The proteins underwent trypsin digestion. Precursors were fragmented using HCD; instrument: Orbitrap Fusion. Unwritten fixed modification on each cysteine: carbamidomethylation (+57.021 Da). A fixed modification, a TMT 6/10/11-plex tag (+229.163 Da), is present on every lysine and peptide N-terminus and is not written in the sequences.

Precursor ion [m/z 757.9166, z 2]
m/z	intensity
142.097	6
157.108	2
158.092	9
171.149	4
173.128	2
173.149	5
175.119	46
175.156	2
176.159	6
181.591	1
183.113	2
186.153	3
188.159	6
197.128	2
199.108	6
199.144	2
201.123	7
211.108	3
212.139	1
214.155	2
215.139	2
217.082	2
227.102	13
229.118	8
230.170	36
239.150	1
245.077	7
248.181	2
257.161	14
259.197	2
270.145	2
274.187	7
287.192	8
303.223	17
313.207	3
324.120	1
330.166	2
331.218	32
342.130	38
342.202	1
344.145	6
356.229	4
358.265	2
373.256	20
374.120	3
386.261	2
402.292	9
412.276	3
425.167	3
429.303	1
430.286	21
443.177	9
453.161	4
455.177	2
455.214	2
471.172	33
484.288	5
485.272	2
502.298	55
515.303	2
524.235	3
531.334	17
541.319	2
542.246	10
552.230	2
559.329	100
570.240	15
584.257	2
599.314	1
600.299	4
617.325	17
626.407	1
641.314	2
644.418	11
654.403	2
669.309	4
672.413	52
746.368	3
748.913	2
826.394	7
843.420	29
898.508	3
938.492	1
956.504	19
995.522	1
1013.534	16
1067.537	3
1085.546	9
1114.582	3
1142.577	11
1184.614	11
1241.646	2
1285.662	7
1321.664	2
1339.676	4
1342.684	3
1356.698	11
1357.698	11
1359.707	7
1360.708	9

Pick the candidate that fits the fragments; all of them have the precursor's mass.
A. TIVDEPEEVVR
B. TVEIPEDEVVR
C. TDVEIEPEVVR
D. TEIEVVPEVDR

Answer B: TVEIPEDEVVR. The matched b and y ions number 9 for A, 18 for B, 9 for C and 3 for D.

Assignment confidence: 0.99
Fragment annotation:
559.329: b3
502.298: y4
672.413: b4
175.119: y1
342.130: internal-PED
230.170: cleaved tag
471.172: internal-PEDE
331.218: b1
843.420: y7
430.286: b2
373.256: y3
956.504: y8
531.334: a3
303.223: a1
617.325: y5
1013.534: b7
570.240: internal-PEDEV
257.161: y2-NH3
227.102: internal-PE
644.418: a4
1142.577: b8
1184.614: y10
1085.546: y9
158.092: y1-NH3
402.292: a2
229.118: internal-VE
274.187: y2
245.077: internal-ED
826.394: y7-NH3
201.123: internal-VE-CO
344.145: internal-DEV
199.108: internal-PE-CO
484.288: y4-H2O
171.149: internal-VV-CO
600.299: y5-NH3
669.309: internal-PEDEVV
356.229: y3-NH3
898.508: b6
1067.537: y9-H2O
374.120: internal-EDE
412.276: b2-H2O
211.108: internal-VE-H2O
746.368: y6
1114.582: a8
1241.646: b9
541.319: b3-H2O
654.403: b4-H2O
748.913: p-H2O^2
199.144: internal-VV
485.272: y4-NH3
217.082: internal-ED-CO
455.214: internal-IPED
157.108: y1-H2O
324.120: internal-PED-H2O
995.522: b7-H2O
599.314: y5-H2O
938.492: y8-H2O
342.202: internal-VEI